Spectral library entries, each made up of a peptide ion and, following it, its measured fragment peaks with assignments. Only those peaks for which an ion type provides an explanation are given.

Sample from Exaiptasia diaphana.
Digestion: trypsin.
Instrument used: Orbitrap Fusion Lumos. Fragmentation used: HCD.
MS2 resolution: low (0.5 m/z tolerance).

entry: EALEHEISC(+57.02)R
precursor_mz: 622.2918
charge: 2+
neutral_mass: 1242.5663
mz: [173.03,175.08,183.09,201.06,296.10,314.10,401.32,422.10,465.64,522.24,535.25,536.19,552.22,557.90,562.30,580.26,613.43,664.26,665.24,691.28,709.25,801.32,802.25,930.30,931.27,1043.36]
intensity: [13,14,9,30,8,11,64,21,10,21,35,12,9,27,10,11,100,48,16,10,10,52,29,31,18,12]
annotation: ["a2","y1","b2-H2O","b2","b3-H2O","b3","y6²⁺","y3","y7²⁺","y8²⁺","y4","y4 M+1","a5","y9²⁺","b5-H2O","b5","p-H2O²⁺","y5","y5 M+1","b6-H2O","b6","y6","y6 M+1","y7","y7 M+1","y8"]
Est. probability: 99%

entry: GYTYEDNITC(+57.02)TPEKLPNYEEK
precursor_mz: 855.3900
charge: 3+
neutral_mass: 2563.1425
mz: [129.15,136.09,147.10,193.14,221.10,258.10,276.14,304.18,322.12,568.24,624.01,674.36,754.40,761.36,779.28,780.30,804.67,849.59,861.51,874.36,892.31,918.53,976.09,1020.39,1031.58,1040.55,1122.21,1172.58,1246.47,1247.49]
intensity: [45,90,19,100,44,21,25,30,34,15,19,16,23,15,95,55,34,17,23,15,29,26,56,16,21,57,39,23,42,35]
annotation: ["y1-H2O","imm Y","y1","a2","b2","y2-H2O","y2","b3-H2O","b3","y4","y10²⁺","y11²⁺","y12²⁺","y6-H2O","y6","y6 M+1","y13²⁺","p-H2O³⁺","y14²⁺","y7-H2O","y7","y15²⁺","y16²⁺","y8","y17-H2O²⁺","y17²⁺","y18²⁺","y19²⁺","y10","y10 M+1"]
Est. probability: 99%

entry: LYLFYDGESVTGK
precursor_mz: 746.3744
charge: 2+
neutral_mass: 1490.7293
mz: [120.04,129.07,136.11,147.03,204.12,249.09,277.10,305.14,390.17,404.16,491.19,509.33,677.25,678.23,792.31,793.29,955.30,956.26,1102.35,1103.39,1215.47,1216.44]
intensity: [31,42,82,16,16,99,100,24,29,17,22,11,35,15,36,21,68,44,58,43,28,23]
annotation: ["imm F","y1-H2O","imm Y","y1","y2","a2","b2","y3","b3","y4","y5","a4","y7","y7 M+1","y8","y8 M+1","y9","y9 M+1","y10","y10 M+1","y11","y11 M+1"]
Est. probability: 99%